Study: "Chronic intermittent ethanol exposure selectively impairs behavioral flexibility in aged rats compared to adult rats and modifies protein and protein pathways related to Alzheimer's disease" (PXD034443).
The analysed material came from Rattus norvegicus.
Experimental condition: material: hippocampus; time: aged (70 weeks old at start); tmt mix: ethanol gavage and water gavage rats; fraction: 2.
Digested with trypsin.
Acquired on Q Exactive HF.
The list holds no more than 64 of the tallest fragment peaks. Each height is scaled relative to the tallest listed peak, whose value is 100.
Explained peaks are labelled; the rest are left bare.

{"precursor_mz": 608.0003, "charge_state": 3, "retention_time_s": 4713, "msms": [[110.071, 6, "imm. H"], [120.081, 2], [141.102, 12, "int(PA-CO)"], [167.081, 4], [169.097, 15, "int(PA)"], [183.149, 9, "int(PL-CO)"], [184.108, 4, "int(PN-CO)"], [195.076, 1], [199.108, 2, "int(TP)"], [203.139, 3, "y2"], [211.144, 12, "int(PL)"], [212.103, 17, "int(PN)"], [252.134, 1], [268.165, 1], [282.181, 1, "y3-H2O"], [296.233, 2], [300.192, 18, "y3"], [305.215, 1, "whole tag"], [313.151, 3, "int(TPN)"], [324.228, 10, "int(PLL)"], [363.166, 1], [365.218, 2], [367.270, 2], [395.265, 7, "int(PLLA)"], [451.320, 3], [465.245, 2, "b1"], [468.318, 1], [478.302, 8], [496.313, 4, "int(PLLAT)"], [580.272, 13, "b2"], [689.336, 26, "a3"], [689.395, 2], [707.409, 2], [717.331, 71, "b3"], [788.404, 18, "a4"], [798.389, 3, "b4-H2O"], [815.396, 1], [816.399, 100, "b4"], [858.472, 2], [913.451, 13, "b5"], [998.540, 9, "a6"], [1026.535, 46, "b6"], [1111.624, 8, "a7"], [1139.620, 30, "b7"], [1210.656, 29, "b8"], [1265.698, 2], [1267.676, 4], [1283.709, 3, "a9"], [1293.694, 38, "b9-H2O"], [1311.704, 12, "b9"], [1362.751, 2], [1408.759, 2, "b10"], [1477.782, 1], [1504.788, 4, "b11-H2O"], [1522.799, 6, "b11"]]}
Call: [+304.2071]-C[+57.0215]DHVPLLATPNPAL - 0.99
Modifications: a TMTpro tag on the N-terminus and carbamidomethylation on C1
Monoisotopic mass: 1820.9779 Da
Error: +0.6 ppm
Matched intensity: 93%
Backbone bonds with an ion: 12 of 13
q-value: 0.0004
Protein: Solute carrier family 22 member 17 (Slc22a17, Q9P290)
Protein positions: 507-520
Neutral mass: 1820.979 Da
Residues whose order the peaks leave open: A13-L14